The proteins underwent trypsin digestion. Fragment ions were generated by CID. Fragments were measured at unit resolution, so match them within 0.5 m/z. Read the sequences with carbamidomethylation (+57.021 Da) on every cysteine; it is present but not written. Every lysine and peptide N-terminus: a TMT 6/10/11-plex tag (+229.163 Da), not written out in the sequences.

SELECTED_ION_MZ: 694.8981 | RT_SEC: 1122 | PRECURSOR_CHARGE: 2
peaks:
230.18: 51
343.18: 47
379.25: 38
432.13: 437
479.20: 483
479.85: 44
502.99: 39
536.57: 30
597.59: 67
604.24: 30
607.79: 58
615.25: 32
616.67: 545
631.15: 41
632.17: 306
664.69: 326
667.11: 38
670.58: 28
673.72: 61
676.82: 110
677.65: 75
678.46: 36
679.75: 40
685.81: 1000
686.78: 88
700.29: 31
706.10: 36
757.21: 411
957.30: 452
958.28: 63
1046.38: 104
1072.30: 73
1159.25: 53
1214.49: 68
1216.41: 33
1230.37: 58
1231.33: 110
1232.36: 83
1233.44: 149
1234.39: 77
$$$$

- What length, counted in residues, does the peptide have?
  The peptide has 9 residues.

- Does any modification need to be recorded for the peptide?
  None.

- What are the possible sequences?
  SDAEGKPAR
Confidence: 0.99

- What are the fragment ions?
  343.18 y3
700.29 y4
757.21 y5
379.25 y5++
957.30 y7
479.20 y7++
1072.30 y8
536.57 y8++
432.13 b2
502.99 b3
632.17 b4
1046.38 b6
1214.49 b8
685.81 precursor-H2O++
958.28 y7 isotope

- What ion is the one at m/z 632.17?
  The signal at m/z 632.17 corresponds to b4, namely the first 4 residues (SDAE), charge 1+.

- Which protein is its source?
  Transcription elongation factor A protein-like 5 (Tceal5, Q8CCT4), residues 35 to 43.